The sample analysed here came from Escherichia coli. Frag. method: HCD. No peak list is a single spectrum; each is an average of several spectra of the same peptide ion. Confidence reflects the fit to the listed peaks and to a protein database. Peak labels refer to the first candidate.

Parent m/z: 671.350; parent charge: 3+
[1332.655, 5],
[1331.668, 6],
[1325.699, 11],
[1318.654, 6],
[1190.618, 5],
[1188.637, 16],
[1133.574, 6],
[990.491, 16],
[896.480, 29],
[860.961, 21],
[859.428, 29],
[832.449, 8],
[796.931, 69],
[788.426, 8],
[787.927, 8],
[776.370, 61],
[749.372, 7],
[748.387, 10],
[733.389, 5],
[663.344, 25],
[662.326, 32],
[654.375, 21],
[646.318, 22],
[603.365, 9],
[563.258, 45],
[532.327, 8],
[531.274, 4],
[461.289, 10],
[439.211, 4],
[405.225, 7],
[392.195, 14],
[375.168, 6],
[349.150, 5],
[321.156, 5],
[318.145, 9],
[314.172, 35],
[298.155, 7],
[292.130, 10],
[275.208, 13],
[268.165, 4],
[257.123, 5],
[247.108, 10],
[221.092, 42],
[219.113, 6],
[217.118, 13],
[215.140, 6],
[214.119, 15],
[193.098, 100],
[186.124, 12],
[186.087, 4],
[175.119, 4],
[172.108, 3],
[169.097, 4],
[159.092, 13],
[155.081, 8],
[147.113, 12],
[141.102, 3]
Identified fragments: 147.113 y1 | 275.208 y2 | 461.289 y3 | 532.327 y4 | 603.365 y5 | 1188.637 y10 | 1325.699 y11 | 796.931 y14^2 | 832.449 y15^2 | 860.961 y16^2 | 896.480 y17^2 | 221.092 b2 | 292.130 b3 | 349.150 b4 | 787.927 y14-18^2 | 193.098 a2 | 321.156 a4 | 141.102 internal-AP-28 | 155.081 internal-PG | 169.097 internal-AP | 268.165 internal-PGI | 405.225 internal-PGIH | 159.092 Imm-W | 788.426 y14-18^2 13C
Plausible peptides: {"GYAGAPGIHSQEQIAAWKK": "99%"}
Matched intensity: 48%
Bonds covered: 11 of 18